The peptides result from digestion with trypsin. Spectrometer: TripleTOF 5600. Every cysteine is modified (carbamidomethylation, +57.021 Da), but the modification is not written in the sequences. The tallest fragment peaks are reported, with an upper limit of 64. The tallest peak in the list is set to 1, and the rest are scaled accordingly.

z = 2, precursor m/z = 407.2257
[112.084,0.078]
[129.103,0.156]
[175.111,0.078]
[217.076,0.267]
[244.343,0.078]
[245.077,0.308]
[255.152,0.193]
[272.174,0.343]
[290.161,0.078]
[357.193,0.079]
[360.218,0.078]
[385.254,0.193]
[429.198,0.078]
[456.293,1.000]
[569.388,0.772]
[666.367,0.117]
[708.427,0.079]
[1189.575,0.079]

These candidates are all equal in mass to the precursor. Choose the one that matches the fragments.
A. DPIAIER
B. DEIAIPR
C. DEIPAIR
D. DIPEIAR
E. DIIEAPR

B
Count of matched b and y ions: 0 for A, 6 for B, 3 for C, 0 for D and 1 for E.

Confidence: confident
Explained peaks: 245.077 b2+ | 272.174 y2+ | 385.254 y3+ | 429.198 b4+ | 456.293 y4+ | 569.388 y5+